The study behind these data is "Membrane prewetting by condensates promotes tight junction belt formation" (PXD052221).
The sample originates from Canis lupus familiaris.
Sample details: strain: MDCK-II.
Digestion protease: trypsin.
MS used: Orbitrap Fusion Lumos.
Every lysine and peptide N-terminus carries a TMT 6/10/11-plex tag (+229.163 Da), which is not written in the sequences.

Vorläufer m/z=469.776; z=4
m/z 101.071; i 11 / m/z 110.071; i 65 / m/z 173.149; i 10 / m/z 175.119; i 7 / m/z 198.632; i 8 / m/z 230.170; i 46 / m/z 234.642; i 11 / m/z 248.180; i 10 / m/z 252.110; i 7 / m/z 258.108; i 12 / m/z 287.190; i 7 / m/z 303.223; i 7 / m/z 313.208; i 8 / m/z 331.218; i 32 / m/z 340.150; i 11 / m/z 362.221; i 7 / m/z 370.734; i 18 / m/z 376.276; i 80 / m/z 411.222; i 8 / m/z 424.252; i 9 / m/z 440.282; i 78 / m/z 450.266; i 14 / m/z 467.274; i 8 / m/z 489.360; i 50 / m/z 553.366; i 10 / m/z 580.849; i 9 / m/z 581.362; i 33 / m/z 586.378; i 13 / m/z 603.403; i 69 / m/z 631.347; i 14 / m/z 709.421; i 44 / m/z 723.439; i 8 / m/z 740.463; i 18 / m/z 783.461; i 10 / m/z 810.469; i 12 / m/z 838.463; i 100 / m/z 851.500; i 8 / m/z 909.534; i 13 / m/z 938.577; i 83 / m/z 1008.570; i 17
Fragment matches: y1 +K (376.28), y2 +L (489.36), y3 +N (603.40), y4 +H (740.46), y4++ (370.73), b1 +T (331.22), b2++ +H (234.64), b3 +I (581.36), b4 +Q (709.42), b5 +E (838.46), b7 +VA (1008.57), y3-NH3 (586.38), y4-NH3 (723.44), y4-NH3++ (362.22), y5-NH3 (851.50), b2-H2O (450.27), b5-NH3++ (411.22), a1 (303.22), a2 (440.28), a3 (553.37), a5 (810.47), int(HN) (252.11), int(QE) (258.11), imm(Q) (101.07), imm(H) (110.07), intact tag (230.17)
Match: THIQEVAQHNLK
Match confidence: 0.99
Monoisotopic mass: 1875.0732 Da
Intensity explained: 79%
Cleavages seen: 10 of 11
Stretches of unproven order: V6-A7